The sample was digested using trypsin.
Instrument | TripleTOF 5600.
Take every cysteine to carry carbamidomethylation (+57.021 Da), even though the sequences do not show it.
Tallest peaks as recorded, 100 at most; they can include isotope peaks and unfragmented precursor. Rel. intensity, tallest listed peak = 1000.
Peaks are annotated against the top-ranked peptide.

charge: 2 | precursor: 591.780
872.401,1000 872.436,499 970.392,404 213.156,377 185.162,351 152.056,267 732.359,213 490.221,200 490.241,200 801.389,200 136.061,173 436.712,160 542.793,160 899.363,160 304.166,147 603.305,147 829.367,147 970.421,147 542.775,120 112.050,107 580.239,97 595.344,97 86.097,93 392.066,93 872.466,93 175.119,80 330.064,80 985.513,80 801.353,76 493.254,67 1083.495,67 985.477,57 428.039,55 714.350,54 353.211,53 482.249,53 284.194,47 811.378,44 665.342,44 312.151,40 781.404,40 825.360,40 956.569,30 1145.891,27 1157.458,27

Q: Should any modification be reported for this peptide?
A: Yes, it carries phosphorylation on S4.

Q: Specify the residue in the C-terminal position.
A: That is arginine (R).

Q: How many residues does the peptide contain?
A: It has 10 residues.

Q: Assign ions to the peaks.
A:
175.119  y1
304.166  y2
490.221  y4
603.305  y5
732.359  y6
899.363  y7
970.392  y8
213.156  b2
284.194  b3
580.239  b5
714.350  y6-H2O
801.389  y7-H3PO4
872.401  y8-H3PO4
436.712  y8-H3PO4^2+
985.477  y9-H3PO4
493.254  y9-H3PO4^2+
353.211  b4-H3PO4
595.344  b6-H3PO4
781.404  b8-H3PO4
185.162  a2
542.793  precursor-H3PO4^2+
86.097  L/I immonium

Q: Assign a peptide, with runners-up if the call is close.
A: VIAS[Phospho]ELGEER [very high, 99%]

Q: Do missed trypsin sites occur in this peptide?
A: No, none.

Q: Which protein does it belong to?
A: Malate synthase A (aceB, P08997), residues 489 to 498.